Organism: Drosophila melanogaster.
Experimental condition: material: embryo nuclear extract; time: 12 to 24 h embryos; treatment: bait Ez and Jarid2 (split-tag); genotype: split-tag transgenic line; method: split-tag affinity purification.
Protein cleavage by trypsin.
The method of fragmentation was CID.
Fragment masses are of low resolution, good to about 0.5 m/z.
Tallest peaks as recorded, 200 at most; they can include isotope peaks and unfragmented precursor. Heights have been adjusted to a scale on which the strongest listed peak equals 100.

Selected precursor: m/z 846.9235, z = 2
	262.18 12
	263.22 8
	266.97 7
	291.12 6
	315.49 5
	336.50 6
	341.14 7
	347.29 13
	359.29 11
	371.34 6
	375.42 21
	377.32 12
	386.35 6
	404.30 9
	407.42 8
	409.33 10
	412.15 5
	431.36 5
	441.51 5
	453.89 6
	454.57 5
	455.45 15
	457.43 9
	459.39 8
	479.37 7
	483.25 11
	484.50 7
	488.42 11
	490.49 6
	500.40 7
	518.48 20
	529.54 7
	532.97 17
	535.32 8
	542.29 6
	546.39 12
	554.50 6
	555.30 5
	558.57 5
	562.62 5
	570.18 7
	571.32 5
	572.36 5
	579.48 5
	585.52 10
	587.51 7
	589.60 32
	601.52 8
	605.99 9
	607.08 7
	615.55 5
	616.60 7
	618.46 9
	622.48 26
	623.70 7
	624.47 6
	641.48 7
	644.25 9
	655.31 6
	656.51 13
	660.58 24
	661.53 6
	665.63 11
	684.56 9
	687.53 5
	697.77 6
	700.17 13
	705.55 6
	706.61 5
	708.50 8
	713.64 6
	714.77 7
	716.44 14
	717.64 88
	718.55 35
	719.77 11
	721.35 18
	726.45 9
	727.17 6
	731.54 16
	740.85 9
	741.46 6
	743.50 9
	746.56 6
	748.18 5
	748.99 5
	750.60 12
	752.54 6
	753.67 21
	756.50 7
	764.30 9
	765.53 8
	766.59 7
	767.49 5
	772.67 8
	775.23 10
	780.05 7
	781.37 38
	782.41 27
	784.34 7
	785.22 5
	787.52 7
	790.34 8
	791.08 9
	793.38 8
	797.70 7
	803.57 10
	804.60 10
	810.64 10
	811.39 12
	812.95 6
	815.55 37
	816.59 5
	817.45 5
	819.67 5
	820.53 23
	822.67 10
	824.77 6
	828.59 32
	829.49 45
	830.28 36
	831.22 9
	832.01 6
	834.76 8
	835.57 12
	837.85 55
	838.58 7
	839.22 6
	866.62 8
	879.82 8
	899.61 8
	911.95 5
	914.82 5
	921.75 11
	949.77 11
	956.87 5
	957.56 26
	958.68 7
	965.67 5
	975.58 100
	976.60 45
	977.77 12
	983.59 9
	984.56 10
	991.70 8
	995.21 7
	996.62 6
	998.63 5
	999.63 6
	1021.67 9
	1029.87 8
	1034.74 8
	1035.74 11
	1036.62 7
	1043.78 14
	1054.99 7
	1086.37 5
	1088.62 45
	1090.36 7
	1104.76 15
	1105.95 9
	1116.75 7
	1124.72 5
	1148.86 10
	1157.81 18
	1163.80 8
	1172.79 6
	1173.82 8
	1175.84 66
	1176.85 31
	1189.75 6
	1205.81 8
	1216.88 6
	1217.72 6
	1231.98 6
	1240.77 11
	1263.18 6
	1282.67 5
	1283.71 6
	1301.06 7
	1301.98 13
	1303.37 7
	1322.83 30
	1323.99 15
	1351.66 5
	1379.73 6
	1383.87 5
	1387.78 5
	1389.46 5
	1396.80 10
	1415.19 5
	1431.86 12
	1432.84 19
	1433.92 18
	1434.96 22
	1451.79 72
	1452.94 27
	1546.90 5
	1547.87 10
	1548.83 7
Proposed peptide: LQEM[Oxidation]SLEEGATLLDK, 0.99
Share of listed intensity explained: 31% | Bond coverage: 12 of 14 | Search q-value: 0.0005 | From protein: Vitellogenin-2 (Yp2, P02844) | Residues: 63-77 | Taxon: Drosophila melanogaster | Observed mass: 1691.832 Da | Order not shown by the fragments: L1-Q2
Assignments: 262.18 is y2+ | 371.34 is b3+ | 375.42 is y3+ | 488.42 is y4+ | 490.49 is a4+ | 500.40 is b4-H2O+ | 518.48 is b4+ | 587.51 is b5-H2O+ | 589.60 is y5+ | 660.58 is y6+ | 661.53 is y6+ isotope | 717.64 is y7+ | 837.85 is precursor-H2O++ | 975.58 is y9+ | 1088.62 is y10+ | 1104.76 is b10+ | 1105.95 is b10+ isotope | 1157.81 is y11-H2O+ | 1175.84 is y11+ | 1176.85 is y11+ isotope | 1205.81 is b11+ | 1322.83 is y12+ | 1323.99 is y12+ isotope | 1431.86 is b13+ | 1451.79 is y13+ | 1452.94 is y13+ isotope | 1546.90 is b14+